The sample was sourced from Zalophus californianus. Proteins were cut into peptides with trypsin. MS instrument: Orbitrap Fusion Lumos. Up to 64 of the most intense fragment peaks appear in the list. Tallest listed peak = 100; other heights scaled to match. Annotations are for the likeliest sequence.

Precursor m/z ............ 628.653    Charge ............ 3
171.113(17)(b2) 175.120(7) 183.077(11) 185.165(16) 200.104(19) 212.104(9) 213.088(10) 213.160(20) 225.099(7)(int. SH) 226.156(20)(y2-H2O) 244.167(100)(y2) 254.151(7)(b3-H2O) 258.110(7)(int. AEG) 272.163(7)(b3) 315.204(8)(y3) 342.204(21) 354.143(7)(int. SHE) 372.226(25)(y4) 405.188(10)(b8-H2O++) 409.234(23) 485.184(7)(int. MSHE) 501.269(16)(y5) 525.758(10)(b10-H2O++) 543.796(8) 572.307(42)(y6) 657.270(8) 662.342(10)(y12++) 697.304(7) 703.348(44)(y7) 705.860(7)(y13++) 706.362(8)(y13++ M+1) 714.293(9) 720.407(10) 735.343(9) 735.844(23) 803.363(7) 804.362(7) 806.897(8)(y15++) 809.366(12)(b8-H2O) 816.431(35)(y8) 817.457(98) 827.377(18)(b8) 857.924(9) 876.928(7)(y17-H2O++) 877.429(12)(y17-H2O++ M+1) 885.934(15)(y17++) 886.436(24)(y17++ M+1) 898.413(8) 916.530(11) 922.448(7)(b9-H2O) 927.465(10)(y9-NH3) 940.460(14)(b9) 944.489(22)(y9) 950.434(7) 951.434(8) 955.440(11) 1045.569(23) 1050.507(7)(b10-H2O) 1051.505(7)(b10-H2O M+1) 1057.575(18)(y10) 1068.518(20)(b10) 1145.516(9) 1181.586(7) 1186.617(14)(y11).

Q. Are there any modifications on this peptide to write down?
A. None to report.

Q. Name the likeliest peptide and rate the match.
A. LGTAMSHEIQLMAEGAPK - 0.99
Looks chimeric with: VLEVPPVVYSR (2+), giving y1 175.120, b2 213.160, b3 342.204, y6 720.407, y7 817.457, y8 916.530, y9 1045.569